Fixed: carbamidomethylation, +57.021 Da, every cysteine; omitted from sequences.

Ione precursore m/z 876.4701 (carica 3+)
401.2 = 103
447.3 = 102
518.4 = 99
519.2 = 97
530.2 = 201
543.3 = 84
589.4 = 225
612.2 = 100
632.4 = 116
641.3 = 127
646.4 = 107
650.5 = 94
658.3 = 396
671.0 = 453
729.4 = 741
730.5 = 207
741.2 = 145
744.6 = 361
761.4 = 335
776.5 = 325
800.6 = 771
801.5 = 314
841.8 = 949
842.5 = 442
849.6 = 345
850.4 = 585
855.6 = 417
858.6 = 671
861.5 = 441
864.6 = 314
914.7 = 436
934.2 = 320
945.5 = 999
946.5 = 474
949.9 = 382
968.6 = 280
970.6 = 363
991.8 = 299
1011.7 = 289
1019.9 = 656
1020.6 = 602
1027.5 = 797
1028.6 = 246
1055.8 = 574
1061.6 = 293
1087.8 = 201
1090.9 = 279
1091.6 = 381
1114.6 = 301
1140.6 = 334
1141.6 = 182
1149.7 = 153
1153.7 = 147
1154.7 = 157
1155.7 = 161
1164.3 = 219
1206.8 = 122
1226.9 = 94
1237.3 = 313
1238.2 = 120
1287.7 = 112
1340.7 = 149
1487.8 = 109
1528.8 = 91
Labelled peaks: 401.2: y3 +VM[Oxidation]K[Label:13C(6)15N(2)], 530.2: y4 +E, 658.3: y5 +Q, 729.4: y6 +A, 970.6: y9 +GLA, 1027.5: y10 +G, 1140.6: y11 +I, 1287.7: y12 +F, 841.8: y16 2+, 934.2: y18 2+ +LA, 991.8: y19 2+ +D, 1019.9: y20 2+ +G, 1055.8: y21 2+ +A, 1090.9: y22 2+ +A, 447.3: b4, 518.4: b5 +A, 589.4: b6 +A, 646.4: b7 +G, 761.4: b8 +D, 945.5: b10 +LA, 1155.7: b12 +PI, 1340.7: b14 +NA, 671.0: b14 2+, 1487.8: b15 +F, 744.6: b15 2+, 914.7: b19 2+, 949.9: b20 2+ +A, 1237.3: b25 2+, 641.3: y5-NH3, 1154.7: b24-H2O 2+, 730.5: y6 iso1, 946.5: b10 iso1, 1028.6: y10 iso1, 1141.6: y11 iso1
Peptide: LAYVAAGDLAPINAFIGGLAAQEVM[Oxidation]K[Label:13C(6)15N(2)]
Estimated confidence: 0.99
Mods: oxidation on M25 and a heavy SILAC label on K26; Molecular formula: C113[13C]6H191N27[15N]2O35S; Calculated mass: 2626.3920 Da; Backbone bonds with an ion: 17 of 25; Protein: Ubiquitin-like modifier-activating enzyme 1 (UBA1, P22314); Order not shown by the fragments: L1-V4, L9-A10, P11-I12, N13-A14, G18-L19, V24-M25

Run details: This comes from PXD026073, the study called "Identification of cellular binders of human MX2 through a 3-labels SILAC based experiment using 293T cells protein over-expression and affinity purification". Origin (species): Homo sapiens. Recorded for this sample: strain: 293T; material: cell lysate; extract: streptavidin affinity purification. Peptides were generated by digestion with trypsin. The experiment used LTQ Orbitrap Velos as its mass spectrometer. Fragment tolerance: 0.5 m/z.